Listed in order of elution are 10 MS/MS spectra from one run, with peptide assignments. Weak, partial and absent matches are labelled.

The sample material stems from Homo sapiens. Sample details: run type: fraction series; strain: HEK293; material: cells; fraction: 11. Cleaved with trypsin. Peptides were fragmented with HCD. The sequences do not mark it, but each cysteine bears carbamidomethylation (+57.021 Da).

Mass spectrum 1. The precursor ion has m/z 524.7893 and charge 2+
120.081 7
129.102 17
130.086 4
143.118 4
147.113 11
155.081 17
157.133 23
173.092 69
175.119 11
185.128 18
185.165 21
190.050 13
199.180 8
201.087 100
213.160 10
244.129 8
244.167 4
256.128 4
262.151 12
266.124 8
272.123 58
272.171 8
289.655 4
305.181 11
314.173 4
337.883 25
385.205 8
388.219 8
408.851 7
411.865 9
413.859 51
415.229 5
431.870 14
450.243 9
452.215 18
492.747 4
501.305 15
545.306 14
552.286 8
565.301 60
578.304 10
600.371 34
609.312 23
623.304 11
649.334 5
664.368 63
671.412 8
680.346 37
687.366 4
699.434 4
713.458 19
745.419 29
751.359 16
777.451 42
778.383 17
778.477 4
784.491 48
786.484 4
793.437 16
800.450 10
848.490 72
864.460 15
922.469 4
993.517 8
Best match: AEALVLM[Oxidation]GTK, 0.99
Matched intensity: 61% | Taxon: Homo sapiens
Fragment annotation: [(129.102, "y(1)-18"), (130.086, "y(1)-17"), (147.113, "y(1)"), (157.133, "int(AL-28)"), (173.092, "a(2)"), (185.128, "int(AL)"), (185.165, "int(LV-28)"), (201.087, "b(2)"), (213.160, "int(LV)"), (244.129, "a(3)"), (272.123, "b(3)"), (305.181, "y(3)"), (314.173, "int(EAL)"), (385.205, "b(4)"), (388.219, "y(4)-64"), (452.215, "y(4)"), (501.305, "y(5)-64"), (565.301, "y(5)"), (600.371, "y(6)-64"), (664.368, "y(6)"), (713.458, "y(7)-64"), (777.451, "y(7)"), (784.491, "y(8)-64"), (848.490, "y(8)")]

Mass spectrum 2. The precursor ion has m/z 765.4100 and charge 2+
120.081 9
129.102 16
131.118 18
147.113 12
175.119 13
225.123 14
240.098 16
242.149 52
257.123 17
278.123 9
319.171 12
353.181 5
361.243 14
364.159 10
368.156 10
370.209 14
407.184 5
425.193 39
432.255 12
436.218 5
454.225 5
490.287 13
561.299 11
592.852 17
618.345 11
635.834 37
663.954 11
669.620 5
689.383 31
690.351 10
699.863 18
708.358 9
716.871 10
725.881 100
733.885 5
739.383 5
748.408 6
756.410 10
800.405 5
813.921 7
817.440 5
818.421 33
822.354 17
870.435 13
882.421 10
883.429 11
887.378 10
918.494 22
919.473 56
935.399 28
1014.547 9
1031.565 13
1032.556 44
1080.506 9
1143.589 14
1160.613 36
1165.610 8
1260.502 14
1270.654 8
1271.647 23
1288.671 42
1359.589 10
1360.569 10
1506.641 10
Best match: LQQQLTQ[Deamidated]AQETLK, 0.99
Matched intensity: 49% | Taxon: Homo sapiens
Fragment annotation: [(129.102, "y(1)-18"), (147.113, "y(1)"), (225.123, "b(2)-17"), (242.149, "b(2)"), (257.123, "int(QQ)"), (353.181, "b(3)-17"), (361.243, "y(3)"), (370.209, "b(3)"), (490.287, "y(4)"), (618.345, "y(5)"), (635.834, "y(11)-18^2"), (689.383, "y(6)"), (699.863, "y(12)-18^2"), (756.410, "parent-18^2"), (818.421, "y(7)"), (919.473, "y(8)"), (1014.547, "y(9)-18"), (1032.556, "y(9)"), (1143.589, "y(10)-17"), (1160.613, "y(10)"), (1270.654, "y(11)-18"), (1271.647, "y(11)-17"), (1288.671, "y(11)")]

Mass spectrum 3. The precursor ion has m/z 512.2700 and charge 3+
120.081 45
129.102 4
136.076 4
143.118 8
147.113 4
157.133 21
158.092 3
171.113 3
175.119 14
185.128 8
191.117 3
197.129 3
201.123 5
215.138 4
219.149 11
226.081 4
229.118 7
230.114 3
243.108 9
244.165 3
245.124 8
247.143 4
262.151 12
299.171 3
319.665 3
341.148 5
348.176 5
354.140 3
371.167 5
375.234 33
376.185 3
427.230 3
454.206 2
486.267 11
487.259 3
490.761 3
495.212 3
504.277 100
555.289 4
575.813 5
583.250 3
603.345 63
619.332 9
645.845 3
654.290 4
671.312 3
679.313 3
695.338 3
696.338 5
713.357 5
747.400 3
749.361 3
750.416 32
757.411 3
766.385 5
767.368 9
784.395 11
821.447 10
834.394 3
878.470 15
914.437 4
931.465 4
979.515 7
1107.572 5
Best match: AINQQTGAFVEISR selected as M+1, 0.90
Matched intensity: 82% | Taxon: Homo sapiens
Fragment annotation: [(120.081, "imm(F)"), (157.133, "a(2)"), (158.092, "y(1)-17"), (175.119, "y(1)"), (185.128, "b(2)"), (201.123, "int(IS)"), (219.149, "int(FV-28)"), (229.118, "int(VE)"), (230.114, "int(QT)"), (243.108, "int(NQ)"), (245.124, "y(2)-17"), (247.143, "int(FV)"), (262.151, "y(2)"), (299.171, "b(3)"), (371.167, "int(NQQ)"), (375.234, "y(3)"), (376.185, "int(FVE)"), (427.230, "b(4)"), (486.267, "y(4)-18"), (504.277, "y(4)"), (555.289, "b(5)"), (603.345, "y(5)"), (695.338, "b(7)-18"), (696.338, "b(7)-18 13C"), (713.357, "b(7)"), (750.416, "y(6)"), (766.385, "b(8)-18"), (767.368, "b(8)-17"), (784.395, "b(8)"), (821.447, "y(7)"), (878.470, "y(8)"), (914.437, "b(9)-17"), (931.465, "b(9)"), (979.515, "y(9)"), (1107.572, "y(10)")]

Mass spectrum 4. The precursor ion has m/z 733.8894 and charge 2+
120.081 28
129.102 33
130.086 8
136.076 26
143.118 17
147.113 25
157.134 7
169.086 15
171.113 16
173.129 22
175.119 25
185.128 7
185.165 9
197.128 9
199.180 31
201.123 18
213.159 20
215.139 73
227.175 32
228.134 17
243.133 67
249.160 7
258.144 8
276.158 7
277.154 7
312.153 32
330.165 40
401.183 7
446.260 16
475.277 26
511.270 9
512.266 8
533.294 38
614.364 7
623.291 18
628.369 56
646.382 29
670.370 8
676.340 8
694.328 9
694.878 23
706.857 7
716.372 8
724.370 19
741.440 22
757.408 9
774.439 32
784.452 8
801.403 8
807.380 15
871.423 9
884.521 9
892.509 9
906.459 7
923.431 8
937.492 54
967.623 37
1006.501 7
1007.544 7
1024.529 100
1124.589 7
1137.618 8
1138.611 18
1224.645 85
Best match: LESLSYQLSGLQ[Deamidated]K, 0.99
Matched intensity: 61% | Taxon: Homo sapiens
Fragment annotation: [(129.102, "y(1)-18"), (130.086, "y(1)-17"), (136.076, "imm(Y)"), (143.118, "int(GL-28)"), (147.113, "y(1)"), (171.113, "int(GL)"), (173.129, "int(SL-28)"), (201.123, "int(SL)"), (215.139, "a(2)"), (243.133, "b(2)"), (258.144, "y(2)-18"), (276.158, "y(2)"), (312.153, "b(3)-18"), (330.165, "b(3)"), (446.260, "y(4)"), (512.266, "b(5)-18"), (533.294, "y(5)"), (628.369, "y(6)-18"), (646.382, "y(6)"), (757.408, "y(7)-17"), (774.439, "y(7)"), (937.492, "y(8)"), (1024.529, "y(9)"), (1137.618, "y(10)"), (1224.645, "y(11)")]

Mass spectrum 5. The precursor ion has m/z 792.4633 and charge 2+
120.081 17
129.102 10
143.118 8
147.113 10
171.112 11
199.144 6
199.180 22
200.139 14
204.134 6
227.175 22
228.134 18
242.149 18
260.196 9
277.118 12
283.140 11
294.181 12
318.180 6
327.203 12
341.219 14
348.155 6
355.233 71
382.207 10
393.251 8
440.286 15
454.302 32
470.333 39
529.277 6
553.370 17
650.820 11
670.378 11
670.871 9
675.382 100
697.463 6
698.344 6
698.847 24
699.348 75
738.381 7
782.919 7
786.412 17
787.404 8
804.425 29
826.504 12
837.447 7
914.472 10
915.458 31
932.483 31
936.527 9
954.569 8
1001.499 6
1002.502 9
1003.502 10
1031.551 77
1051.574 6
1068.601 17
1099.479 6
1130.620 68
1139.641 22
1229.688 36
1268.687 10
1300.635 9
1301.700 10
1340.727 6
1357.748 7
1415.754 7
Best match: ILQVVVQEPGQVFK, 0.99
Matched intensity: 66% | Taxon: Homo sapiens
Fragment annotation: [(120.081, "imm(F)"), (129.102, "y(1)-18"), (147.113, "y(1)"), (199.144, "int(VV)"), (199.180, "a(2)"), (200.139, "int(QV-28)"), (227.175, "b(2)"), (228.134, "int(QV)"), (242.149, "int(LQ)"), (283.140, "int(PGQ)"), (294.181, "y(2)"), (327.203, "int(QVV)"), (341.219, "int(LQV)"), (355.233, "b(3)"), (382.207, "int(PGQV)"), (393.251, "y(3)"), (440.286, "int(LQVV)"), (454.302, "b(4)"), (529.277, "int(PGQVF)"), (553.370, "b(5)"), (670.378, "y(12)-18^2"), (675.382, "y(6)"), (786.412, "y(7)-18"), (787.404, "y(7)-17"), (804.425, "y(7)"), (914.472, "y(8)-18"), (915.458, "y(8)-17"), (932.483, "y(8)"), (1031.551, "y(9)"), (1130.620, "y(10)"), (1229.688, "y(11)"), (1340.727, "y(12)-17"), (1357.748, "y(12)")]

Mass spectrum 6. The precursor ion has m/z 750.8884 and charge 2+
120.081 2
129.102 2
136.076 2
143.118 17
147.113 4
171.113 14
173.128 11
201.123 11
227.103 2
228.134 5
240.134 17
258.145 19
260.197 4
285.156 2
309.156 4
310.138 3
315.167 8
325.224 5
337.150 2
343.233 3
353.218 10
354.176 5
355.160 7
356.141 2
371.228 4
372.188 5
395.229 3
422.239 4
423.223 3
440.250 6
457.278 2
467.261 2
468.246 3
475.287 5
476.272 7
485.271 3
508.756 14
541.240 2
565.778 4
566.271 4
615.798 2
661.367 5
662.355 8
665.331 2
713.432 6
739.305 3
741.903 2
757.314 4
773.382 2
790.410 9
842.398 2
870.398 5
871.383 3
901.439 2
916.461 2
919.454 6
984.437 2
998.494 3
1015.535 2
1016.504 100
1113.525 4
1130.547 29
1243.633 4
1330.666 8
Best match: GISLNPEQWSQ[Deamidated]LK, 0.55 / GISLNPEQ[Deamidated]WSQLK, 0.45
Taxon: Homo sapiens
Fragment annotation for the first candidate: [(129.102, "y(1)-18"), (143.118, "a(2)"), (147.113, "y(1)"), (171.113, "b(2)"), (173.128, "int(IS-28)"), (201.123, "int(IS)"), (227.103, "int(PE)"), (228.134, "int(LN)"), (240.134, "b(3)-18"), (258.145, "b(3)"), (260.197, "y(2)"), (315.167, "int(SLN)"), (337.150, "int(PEQ-18)"), (343.233, "a(4)"), (353.218, "b(4)-18"), (355.160, "int(PEQ)"), (371.228, "b(4)"), (457.278, "a(5)"), (467.261, "b(5)-18"), (468.246, "b(5)-17"), (476.272, "y(4)"), (485.271, "b(5)"), (508.756, "y(8)^2"), (541.240, "int(PEQW)"), (565.778, "y(9)^2"), (662.355, "y(5)"), (757.314, "int(PEQWSQ[Deamidated])"), (773.382, "y(6)-17"), (790.410, "y(6)"), (901.439, "y(7)-18"), (919.454, "y(7)"), (998.494, "y(8)-18"), (1016.504, "y(8)"), (1113.525, "y(9)-17"), (1130.547, "y(9)"), (1243.633, "y(10)"), (1330.666, "y(11)")]

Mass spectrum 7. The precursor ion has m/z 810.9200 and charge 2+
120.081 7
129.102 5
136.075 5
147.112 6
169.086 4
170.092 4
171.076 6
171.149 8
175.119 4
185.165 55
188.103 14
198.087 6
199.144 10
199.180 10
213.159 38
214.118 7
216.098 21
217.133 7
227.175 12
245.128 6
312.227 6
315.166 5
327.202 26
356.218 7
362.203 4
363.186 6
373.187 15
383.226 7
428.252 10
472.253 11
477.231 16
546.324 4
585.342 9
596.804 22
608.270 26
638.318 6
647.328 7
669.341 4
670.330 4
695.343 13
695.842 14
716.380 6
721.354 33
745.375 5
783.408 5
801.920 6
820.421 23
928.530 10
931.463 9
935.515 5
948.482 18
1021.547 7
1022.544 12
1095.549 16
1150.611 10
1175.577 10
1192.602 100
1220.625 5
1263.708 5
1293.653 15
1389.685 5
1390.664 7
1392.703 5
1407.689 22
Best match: IVNTPFQVLMNSEK selected as M+1, 0.90
Matched intensity: 79% | Taxon: Homo sapiens
Fragment annotation: [(120.081, "imm(F)"), (129.102, "y(1)-18"), (147.112, "y(1)"), (185.165, "a(2)"), (188.103, "int(NT-28)"), (198.087, "int(NT-18)"), (213.159, "b(2)"), (214.118, "int(VN)"), (216.098, "int(NT)"), (217.133, "int(PF-28)"), (245.128, "int(PF)"), (315.166, "int(VNT)"), (327.202, "b(3)"), (363.186, "y(3)"), (373.187, "int(PFQ)"), (428.252, "b(4)"), (472.253, "int(PFQV)"), (477.231, "y(4)"), (585.342, "int(PFQVL)"), (596.804, "y(10)^2"), (608.270, "y(5)"), (638.318, "y(11)-18^2"), (647.328, "y(11)^2"), (695.343, "y(12)-18^2"), (695.842, "y(12)-17^2"), (716.380, "int(PFQVLM)"), (721.354, "y(6)"), (745.375, "y(13)-17^2"), (783.408, "b(7)-17"), (801.920, "parent-17^2"), (820.421, "y(7)"), (948.482, "y(8)"), (1095.549, "y(9)"), (1175.577, "y(10)-17"), (1192.602, "y(10)"), (1293.653, "y(11)"), (1389.685, "y(12)-18"), (1390.664, "y(12)-17"), (1407.689, "y(12)")]

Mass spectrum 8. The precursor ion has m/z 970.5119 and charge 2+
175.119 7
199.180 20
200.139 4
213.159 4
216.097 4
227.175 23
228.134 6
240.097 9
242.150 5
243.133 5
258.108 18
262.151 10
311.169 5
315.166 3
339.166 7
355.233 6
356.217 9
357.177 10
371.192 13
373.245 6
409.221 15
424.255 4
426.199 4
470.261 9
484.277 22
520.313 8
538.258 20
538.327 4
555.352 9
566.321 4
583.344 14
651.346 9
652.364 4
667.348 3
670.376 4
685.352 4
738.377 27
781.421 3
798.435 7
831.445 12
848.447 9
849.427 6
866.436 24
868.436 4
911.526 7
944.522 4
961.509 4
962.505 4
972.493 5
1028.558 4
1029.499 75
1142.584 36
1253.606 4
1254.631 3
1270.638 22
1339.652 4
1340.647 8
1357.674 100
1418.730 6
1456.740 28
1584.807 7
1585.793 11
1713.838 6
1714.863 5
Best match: LLQ[Deamidated]QVSQIYQSIEFSR, 0.80 / LLQQ[Deamidated]VSQIYQSIEFSR, 0.15
Taxon: Homo sapiens
Fragment annotation for the first candidate: [(175.119, "y(1)"), (199.180, "a(2)"), (200.139, "int(QV-28)"), (216.097, "int(SQ)"), (227.175, "b(2)"), (228.134, "int(QV)"), (242.150, "int(QI)"), (243.133, "int(LQ[Deamidated])"), (258.108, "int(Q[Deamidated]Q)"), (262.151, "y(2)"), (315.166, "int(QVS)"), (356.217, "b(3)"), (357.177, "int(Q[Deamidated]QV)"), (371.192, "int(LQ[Deamidated]Q)"), (409.221, "y(3)"), (470.261, "int(LQ[Deamidated]QV)"), (484.277, "b(4)"), (538.258, "y(4)"), (555.352, "a(5)"), (566.321, "b(5)-17"), (583.344, "b(5)"), (651.346, "y(5)"), (652.364, "b(6)-18"), (670.376, "b(6)"), (738.377, "y(6)"), (798.435, "b(7)"), (866.436, "y(7)"), (911.526, "b(8)"), (961.509, "parent-18^2"), (1029.499, "y(8)"), (1142.584, "y(9)"), (1253.606, "y(10)-17"), (1270.638, "y(10)"), (1339.652, "y(11)-18"), (1340.647, "y(11)-17"), (1357.674, "y(11)"), (1456.740, "y(12)"), (1584.807, "y(13)"), (1713.838, "y(14)")]

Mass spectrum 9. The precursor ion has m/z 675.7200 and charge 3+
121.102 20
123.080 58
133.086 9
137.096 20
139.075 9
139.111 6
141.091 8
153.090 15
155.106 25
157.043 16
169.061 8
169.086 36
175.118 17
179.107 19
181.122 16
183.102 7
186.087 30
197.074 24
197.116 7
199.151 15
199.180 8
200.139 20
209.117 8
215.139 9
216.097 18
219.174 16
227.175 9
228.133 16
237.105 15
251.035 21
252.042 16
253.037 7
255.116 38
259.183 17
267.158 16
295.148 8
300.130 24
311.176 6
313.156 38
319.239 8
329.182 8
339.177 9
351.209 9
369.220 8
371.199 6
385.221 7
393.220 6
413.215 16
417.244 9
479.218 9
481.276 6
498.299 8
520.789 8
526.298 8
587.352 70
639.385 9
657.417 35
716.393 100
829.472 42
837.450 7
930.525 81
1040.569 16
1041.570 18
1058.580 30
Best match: GQNLLLTNLQTIQ[Deamidated]GILER, 0.99
Matched intensity: 49% | Taxon: Homo sapiens
Fragment annotation: [(169.061, "b(2)-17"), (175.118, "y(1)"), (186.087, "b(2)"), (199.180, "int(LL-28)"), (200.139, "int(NL-28)"), (215.139, "int(LT)"), (216.097, "int(TN)"), (227.175, "int(LL)"), (228.133, "int(NL)"), (300.130, "b(3)"), (329.182, "int(LTN)"), (385.221, "a(4)"), (413.215, "b(4)"), (417.244, "y(3)"), (520.789, "y(9)-18^2"), (526.298, "b(5)"), (587.352, "y(5)"), (639.385, "b(6)"), (716.393, "y(6)"), (829.472, "y(7)"), (837.450, "b(8)-17"), (930.525, "y(8)"), (1040.569, "y(9)-18"), (1041.570, "y(9)-17"), (1058.580, "y(9)")]

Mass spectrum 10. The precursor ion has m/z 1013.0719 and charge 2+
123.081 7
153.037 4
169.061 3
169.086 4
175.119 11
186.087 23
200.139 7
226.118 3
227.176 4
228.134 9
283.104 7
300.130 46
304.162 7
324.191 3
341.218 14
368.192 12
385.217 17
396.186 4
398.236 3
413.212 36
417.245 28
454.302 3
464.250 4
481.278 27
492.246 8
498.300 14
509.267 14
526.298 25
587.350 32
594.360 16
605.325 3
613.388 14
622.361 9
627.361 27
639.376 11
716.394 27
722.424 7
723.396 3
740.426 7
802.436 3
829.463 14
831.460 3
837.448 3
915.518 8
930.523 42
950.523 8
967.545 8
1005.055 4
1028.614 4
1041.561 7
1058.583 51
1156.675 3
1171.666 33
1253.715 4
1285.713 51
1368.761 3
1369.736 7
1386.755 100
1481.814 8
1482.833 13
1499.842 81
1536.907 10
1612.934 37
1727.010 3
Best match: GQNLLLTNLQTIQ[Deamidated]GILER, 0.99
Matched intensity: 77% | Taxon: Homo sapiens
Fragment annotation: [(169.061, "b(2)-17"), (175.119, "y(1)"), (186.087, "b(2)"), (200.139, "int(NL-28)"), (227.176, "int(LL)"), (228.134, "int(NL)"), (283.104, "b(3)-17"), (300.130, "b(3)"), (304.162, "y(2)"), (341.218, "int(NLL)"), (385.217, "a(4)"), (396.186, "b(4)-17"), (413.212, "b(4)"), (417.245, "y(3)"), (454.302, "int(NLLL)"), (498.300, "a(5)"), (509.267, "b(5)-17"), (526.298, "b(5)"), (587.350, "y(5)"), (639.376, "b(6)"), (716.394, "y(6)"), (722.424, "b(7)-18"), (723.396, "b(7)-17"), (740.426, "b(7)"), (837.448, "b(8)-17"), (930.523, "y(8)"), (950.523, "b(9)-17"), (1041.561, "y(9)-17"), (1058.583, "y(9)"), (1171.666, "y(10)"), (1285.713, "y(11)"), (1369.736, "y(12)-17"), (1386.755, "y(12)"), (1499.842, "y(13)"), (1612.934, "y(14)")]